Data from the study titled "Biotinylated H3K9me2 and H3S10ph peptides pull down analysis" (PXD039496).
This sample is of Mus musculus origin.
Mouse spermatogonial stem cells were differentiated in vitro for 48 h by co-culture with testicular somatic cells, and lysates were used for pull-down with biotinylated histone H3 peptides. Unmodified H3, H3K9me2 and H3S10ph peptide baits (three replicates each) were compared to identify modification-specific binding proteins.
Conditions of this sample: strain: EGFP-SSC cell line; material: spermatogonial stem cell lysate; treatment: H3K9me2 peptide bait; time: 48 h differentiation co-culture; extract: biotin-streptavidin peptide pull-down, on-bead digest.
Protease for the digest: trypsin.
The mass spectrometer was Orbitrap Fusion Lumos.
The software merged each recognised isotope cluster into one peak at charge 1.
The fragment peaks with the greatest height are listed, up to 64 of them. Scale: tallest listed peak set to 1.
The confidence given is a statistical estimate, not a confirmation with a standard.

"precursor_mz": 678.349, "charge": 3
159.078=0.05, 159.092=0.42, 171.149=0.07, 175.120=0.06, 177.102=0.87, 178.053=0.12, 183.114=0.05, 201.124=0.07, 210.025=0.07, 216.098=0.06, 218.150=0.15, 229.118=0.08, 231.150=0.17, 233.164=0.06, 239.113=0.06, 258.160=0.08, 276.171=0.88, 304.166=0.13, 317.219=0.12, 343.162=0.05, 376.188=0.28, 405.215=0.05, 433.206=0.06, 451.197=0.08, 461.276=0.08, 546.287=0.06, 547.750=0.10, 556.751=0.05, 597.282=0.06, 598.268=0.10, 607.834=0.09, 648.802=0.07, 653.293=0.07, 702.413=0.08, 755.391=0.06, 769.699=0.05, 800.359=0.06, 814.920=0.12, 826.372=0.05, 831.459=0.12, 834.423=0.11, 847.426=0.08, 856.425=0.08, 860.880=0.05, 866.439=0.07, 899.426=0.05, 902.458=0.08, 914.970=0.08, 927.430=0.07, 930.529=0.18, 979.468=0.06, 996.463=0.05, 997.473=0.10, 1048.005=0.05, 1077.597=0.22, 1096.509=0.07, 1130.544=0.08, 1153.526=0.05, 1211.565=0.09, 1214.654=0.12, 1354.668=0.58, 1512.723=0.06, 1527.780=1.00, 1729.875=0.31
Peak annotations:
1527.78 → y14
276.17 → a2
177.10 → a1
1729.88 → y16
376.19 → int FVE
1077.60 → y10
930.53 → y9
218.15 → y2
304.17 → b2
831.46 → y8
317.22 → y3
1214.65 → y11
814.92 → y15^2+
607.83 → y11^2+
451.20 → int PSEH
914.97 → y17^2+
702.41 → y7
229.12 → int VE
201.12 → y2-NH3
433.21 → int FVEG
755.39 → y14-H2O^2+
405.22 → b3
Leading candidate: (+57.02)-FVTTPSEHFVEGQTVVAK (good, 85%); alternatively another sequence or form (speculative, 15%)
Mods: carbamidomethylation on the N-terminus
Calculated monoisotopic mass: 2032.0266 Da
Matched intensity: 57%
Cleavages seen: 11 of 17
Protein: Protein RRP5 homolog (Pdcd11, Q6NS46)
Position in protein: 765-782
Species: Mus musculus
Stretches of unproven order: P5-E7, G12-V15, A17-K18